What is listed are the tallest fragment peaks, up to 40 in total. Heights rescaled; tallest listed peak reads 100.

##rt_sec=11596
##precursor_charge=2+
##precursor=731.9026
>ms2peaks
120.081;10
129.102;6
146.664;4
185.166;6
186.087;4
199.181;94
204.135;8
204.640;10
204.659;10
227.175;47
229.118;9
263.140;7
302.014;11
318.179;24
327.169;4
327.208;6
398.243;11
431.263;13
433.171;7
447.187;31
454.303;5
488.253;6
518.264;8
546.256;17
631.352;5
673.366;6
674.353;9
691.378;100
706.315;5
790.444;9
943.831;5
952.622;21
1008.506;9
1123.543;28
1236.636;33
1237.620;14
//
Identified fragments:
129.10 → y1-H2O
199.18 → a2
204.14 → y2
227.18 → b2
229.12 → int(LD)
318.18 → y3
431.26 → y4
433.17 → int(DW[Dioxidation]V)
447.19 → int(LDW[Dioxidation])
488.25 → int(PYIN)
546.26 → int(LDW[Dioxidation]V)
673.37 → b5
674.35 → y6-NH3
691.38 → y6
790.44 → y7
1008.51 → y8
1123.54 → y9
1236.64 → y10
Leading candidate: LILDW[Dioxidation]VPYINGK
Probability: 90%
Modifications: dioxidation on W5; Formula: C70H107N15O19; Calculated monoisotopic mass: 1461.7868 Da; Precursor error: +2.7 ppm; Intensity explained: 76%; Backbone bonds with an ion: 8 of 11; Source protein: Cytochrome b-c1 complex subunit 10 (UQCR11, O14957); Protein positions: 40-51

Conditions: Sample species: Homo sapiens. Experimental condition: run type: pooled QC; method: Q Exactive HF-X, label-free data-dependent acquisition, unfractionated. The protease used was trypsin. Frag. method: HCD.